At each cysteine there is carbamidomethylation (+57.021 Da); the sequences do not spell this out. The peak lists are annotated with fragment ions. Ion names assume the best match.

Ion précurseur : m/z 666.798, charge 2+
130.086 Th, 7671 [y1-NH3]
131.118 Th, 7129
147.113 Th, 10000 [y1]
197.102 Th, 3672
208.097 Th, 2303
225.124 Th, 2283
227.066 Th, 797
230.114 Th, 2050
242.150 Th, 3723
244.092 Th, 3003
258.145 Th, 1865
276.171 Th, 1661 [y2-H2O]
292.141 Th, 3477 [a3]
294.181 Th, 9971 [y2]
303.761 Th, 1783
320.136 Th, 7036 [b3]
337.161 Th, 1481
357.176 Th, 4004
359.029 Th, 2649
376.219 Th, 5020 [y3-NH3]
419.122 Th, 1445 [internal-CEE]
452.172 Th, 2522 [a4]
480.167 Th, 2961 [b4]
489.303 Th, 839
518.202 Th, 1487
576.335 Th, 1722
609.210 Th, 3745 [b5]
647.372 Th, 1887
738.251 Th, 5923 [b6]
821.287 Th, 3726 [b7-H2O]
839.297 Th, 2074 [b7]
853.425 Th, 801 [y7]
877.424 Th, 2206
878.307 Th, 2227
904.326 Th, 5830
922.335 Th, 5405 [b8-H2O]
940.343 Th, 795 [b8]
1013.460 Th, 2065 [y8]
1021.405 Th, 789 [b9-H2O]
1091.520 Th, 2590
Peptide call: [Gln->pyro-Glu]-QAHCEETTVFK
Chance of being right: 99%
PTMs: cyclisation to pyroglutamate on the N-terminus; Molecular formula: C57H85N15O20S; Explained intensity: 58%; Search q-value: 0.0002; Organism: Equus caballus; Measured neutral mass: 1331.581 Da; Order not shown by the fragments: Q1-H3
Apparently also in the isolation window: LQDVDDASITQK/2 at m/z 666.83, with 242.150 b2, 357.176 b3, 489.303 y4, 576.335 y5, 647.372 y6, 877.424 y8, 1091.520 y10

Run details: Organism of origin: Equus caballus. Experimental condition: material: dental pulp of cheek tooth; extract: guanidine hydrochloride extract. Enzyme: trypsin. The mass spectrometer was Q Exactive HF.